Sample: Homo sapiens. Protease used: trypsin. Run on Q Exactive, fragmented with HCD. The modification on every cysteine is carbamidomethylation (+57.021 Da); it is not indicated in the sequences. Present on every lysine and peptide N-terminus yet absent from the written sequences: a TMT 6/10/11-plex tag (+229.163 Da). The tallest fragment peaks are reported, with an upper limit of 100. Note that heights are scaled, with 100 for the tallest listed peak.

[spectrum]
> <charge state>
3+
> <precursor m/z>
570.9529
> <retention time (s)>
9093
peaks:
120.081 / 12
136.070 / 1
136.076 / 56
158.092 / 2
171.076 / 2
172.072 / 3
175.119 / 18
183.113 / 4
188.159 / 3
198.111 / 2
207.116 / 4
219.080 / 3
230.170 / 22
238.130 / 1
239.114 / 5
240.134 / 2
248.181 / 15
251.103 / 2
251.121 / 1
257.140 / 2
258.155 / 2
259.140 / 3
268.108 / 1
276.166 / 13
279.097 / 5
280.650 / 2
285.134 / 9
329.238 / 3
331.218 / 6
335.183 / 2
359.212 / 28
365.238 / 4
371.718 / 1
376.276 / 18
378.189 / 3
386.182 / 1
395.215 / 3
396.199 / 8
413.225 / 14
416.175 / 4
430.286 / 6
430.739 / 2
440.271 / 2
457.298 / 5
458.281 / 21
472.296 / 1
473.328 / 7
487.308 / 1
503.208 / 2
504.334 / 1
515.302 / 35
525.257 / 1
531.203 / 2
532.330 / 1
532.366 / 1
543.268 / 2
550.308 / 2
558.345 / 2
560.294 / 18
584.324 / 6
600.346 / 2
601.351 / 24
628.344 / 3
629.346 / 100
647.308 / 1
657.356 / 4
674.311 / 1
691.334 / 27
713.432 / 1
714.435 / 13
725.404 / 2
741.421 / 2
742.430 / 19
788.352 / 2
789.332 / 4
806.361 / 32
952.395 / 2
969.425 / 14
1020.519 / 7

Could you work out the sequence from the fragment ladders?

Precursor (3+) at m/z 570.9529: neutral mass 1709.837 Da.

y ladder as read from the C-terminus, with water plus a proton (19.018) as the base:
y1 175.119: +156.101 = R
y2 276.166: +101.047 = T
y3 413.225: +137.059 = H
y4 560.294: +147.069 = F
y5 691.334: +131.040 = M
y6 806.361: +115.027 = D
y7 969.425: +163.064 = Y
How far from the last y ion to MH+? 741.42 = an unassigned stretch

The b-ion series, read from the N-terminus, with a start of 1.007 (one proton):
b1 359.212: +358.205 = E with the terminal +229.16
b2 458.281: +99.069 = V
b3 515.302: +57.021 = G
b4 629.346: +114.044 = N
b5 742.430: +113.084 = L/I
b7 1020.519: +278.089 = maybe D + Y, or F + M, or M + M(+15.99); order not shown

Spectrum assigned to EVGNLYDMFHTR (calc. 1709.840 Da). Caveat: nothing in these steps tells L from I.

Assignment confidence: confident
Identified fragments:
120.08	imm F
136.08	imm Y
158.09	y1-NH3+
172.07	internal-GN
175.12	y1+
198.11	y3-H2O++
207.12	y3++
230.17	intact tag
239.11	internal-HT
251.10	internal-YD-CO
257.14	internal-FH-CO
258.16	y2-H2O+
259.14	y2-NH3+
276.17	y2+
279.10	internal-YD
280.65	y4++
285.13	internal-FH
331.22	a1+
359.21	b1+
386.18	internal-FHT
395.22	y3-H2O+
396.20	y3-NH3+
413.23	y3+
416.18	internal-MFH
430.29	a2+
440.27	b2-H2O+
458.28	b2+
487.31	a3+
515.30	b3+
531.20	internal-DMFH
543.27	y4-NH3+
560.29	y4+
601.35	a4+
629.35	b4+
674.31	y5-NH3+
691.33	y5+
714.44	a5+
725.40	b5-NH3+
742.43	b5+
788.35	y6-H2O+
789.33	y6-NH3+
806.36	y6+
952.40	y7-NH3+
969.43	y7+
1020.52	b7+